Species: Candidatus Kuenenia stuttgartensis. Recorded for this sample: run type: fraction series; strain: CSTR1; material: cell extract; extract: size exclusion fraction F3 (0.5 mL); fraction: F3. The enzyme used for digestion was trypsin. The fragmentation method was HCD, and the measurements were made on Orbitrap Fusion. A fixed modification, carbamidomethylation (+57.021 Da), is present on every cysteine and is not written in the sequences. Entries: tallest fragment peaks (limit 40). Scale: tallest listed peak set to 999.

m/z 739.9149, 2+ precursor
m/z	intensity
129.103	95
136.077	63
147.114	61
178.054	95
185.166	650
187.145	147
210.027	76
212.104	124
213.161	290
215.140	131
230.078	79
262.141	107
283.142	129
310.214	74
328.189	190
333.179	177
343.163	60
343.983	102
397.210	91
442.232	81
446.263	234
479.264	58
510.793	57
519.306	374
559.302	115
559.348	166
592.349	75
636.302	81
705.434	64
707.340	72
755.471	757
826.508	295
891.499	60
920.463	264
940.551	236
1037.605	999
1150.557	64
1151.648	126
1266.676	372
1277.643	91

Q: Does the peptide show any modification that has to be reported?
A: No, there is none to report.

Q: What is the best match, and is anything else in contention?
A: VIDNPNAPVILADK (0.99)

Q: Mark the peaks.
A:
m/z 129.103: y1-H2O
m/z 147.114: y1
m/z 185.166: a2
m/z 212.104: internal NP
m/z 213.161: b2
m/z 230.078: internal DN
m/z 262.141: y2
m/z 283.142: internal PNA
m/z 310.214: internal PVI
m/z 328.189: b3
m/z 333.179: y3
m/z 343.163: internal IDN
m/z 442.232: b4
m/z 446.263: y4
m/z 479.264: internal PNAPV
m/z 510.793: y10-NH3++
m/z 519.306: y10++
m/z 559.348: y5
m/z 592.349: internal PNAPVI
m/z 636.302: b6-NH3
m/z 707.340: b7-NH3
m/z 755.471: y7
m/z 826.508: y8
m/z 940.551: y9
m/z 1037.605: y10
m/z 1151.648: y11
m/z 1266.676: y12

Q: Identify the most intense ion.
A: At m/z 1037.605 the ion is y10, which denotes the last 10 residues (PNAPVILADK), charge 1+.